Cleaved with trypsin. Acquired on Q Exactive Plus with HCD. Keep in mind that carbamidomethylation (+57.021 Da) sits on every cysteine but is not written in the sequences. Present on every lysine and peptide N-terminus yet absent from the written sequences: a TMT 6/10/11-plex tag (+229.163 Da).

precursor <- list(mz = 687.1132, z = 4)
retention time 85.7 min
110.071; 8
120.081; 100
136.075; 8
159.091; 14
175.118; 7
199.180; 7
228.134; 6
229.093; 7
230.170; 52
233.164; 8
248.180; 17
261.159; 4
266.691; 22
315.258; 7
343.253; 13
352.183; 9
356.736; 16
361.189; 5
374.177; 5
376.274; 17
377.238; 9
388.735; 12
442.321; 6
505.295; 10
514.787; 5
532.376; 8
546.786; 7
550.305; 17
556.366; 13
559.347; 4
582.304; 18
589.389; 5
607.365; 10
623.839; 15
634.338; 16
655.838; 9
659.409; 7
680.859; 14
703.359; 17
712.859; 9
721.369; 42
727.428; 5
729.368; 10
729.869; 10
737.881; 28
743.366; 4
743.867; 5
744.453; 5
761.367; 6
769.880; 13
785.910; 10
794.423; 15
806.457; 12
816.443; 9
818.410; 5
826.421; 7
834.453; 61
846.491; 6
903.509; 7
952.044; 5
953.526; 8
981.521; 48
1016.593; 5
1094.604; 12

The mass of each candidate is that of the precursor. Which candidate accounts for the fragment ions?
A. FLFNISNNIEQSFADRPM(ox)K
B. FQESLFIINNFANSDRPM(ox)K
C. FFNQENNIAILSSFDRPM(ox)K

(B)
The b and y ions that match come to 3 for A, 15 for B and 4 for C.

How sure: 99%
Ions assigned: immonium F at 120.081, internal IN at 228.134, internal NN at 229.093, tag ion at 230.170, internal LF-CO at 233.164, internal LF at 261.159, y4-CH4SO²⁺ at 356.736, y1 at 376.274, b1 at 377.238, y4²⁺ at 388.735, b2 at 505.295, y7-CH4SO²⁺ at 514.787, y7²⁺ at 546.786, y8-CH4SO²⁺ at 550.305, y3-CH4SO at 556.366, y8²⁺ at 582.304, y9-CH4SO²⁺ at 623.839, b3 at 634.338, y9²⁺ at 655.838, y10-CH4SO²⁺ at 680.859, b4-H2O at 703.359, y10²⁺ at 712.859, b4 at 721.369, y11-CH4SO²⁺ at 737.881, y11-NH3²⁺ at 761.367, y11²⁺ at 769.880, y12-CH4SO²⁺ at 794.423, a5 at 806.457, b5-H2O at 816.443, y12²⁺ at 826.421, b5 at 834.453, a6 at 953.526, b6 at 981.521, b7 at 1094.604